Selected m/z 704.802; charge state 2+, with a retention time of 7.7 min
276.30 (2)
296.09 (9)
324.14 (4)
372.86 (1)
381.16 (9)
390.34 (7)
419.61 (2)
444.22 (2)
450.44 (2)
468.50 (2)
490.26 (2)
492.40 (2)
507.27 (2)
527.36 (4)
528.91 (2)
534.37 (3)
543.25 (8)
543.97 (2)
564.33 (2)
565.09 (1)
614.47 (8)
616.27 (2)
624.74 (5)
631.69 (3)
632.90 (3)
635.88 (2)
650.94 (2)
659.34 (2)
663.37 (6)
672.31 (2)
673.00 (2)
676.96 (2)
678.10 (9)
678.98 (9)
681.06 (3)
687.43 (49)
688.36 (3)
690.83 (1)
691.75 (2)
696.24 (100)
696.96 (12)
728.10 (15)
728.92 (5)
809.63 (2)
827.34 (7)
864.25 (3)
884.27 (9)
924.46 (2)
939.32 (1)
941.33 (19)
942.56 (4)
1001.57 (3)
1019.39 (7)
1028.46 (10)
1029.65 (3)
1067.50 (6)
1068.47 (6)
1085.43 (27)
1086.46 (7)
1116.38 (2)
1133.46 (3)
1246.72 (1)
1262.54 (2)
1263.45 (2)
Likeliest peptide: C(cam)YGSGGVNSHNEK
Match confidence: very strong
Formula: C56H85N19O22S
Theoretical neutral mass: 1407.5837 Da
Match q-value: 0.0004
Residues whose order the peaks leave open: E12-K13
Explained peaks:
m/z 296.09: a2
m/z 324.14: b2
m/z 381.16: b3
m/z 390.34: y3
m/z 527.36: y4
m/z 543.25: y11^2
m/z 564.33: b6-H2O
m/z 614.47: y5
m/z 624.74: y12^2
m/z 663.37: b7-H2O
m/z 681.06: b7
m/z 696.24: precursor-H2O^2
m/z 728.10: y6
m/z 728.92: y6 13C
m/z 827.34: y7
m/z 864.25: b9-H2O
m/z 884.27: y8
m/z 924.46: y9-NH3
m/z 941.33: y9
m/z 1001.57: b10-H2O
m/z 1019.39: b10
m/z 1028.46: y10
m/z 1029.65: y10 13C
m/z 1067.50: y11-H2O
m/z 1068.47: y11-NH3
m/z 1085.43: y11
m/z 1086.46: y11 13C
m/z 1133.46: b11

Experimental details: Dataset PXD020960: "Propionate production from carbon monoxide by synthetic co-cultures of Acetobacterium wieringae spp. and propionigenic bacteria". The study covers Acetobacterium wieringae and Anaerotignum neopropionicum DSM 3847. Experimental condition: strain: Acetobacterium wieringae strain JM + Anaerotignum neopropionicum DSM 3847; material: cell pellet; treatment: carbon monoxide with 20 mM acetate; medium: basal medium with 1 mM formate, 0.1 g/L yeast extract, 20 mM acetate, CO/N2/CO2 (50:30:20) headspace; time: day 4; extract: SDS lysate, in-gel trypsin digest; fraction: gel slice 2. Cleavage enzyme: trypsin. Run on LTQ Orbitrap, fragmented with CID. Fragment tolerance: 0.5 m/z.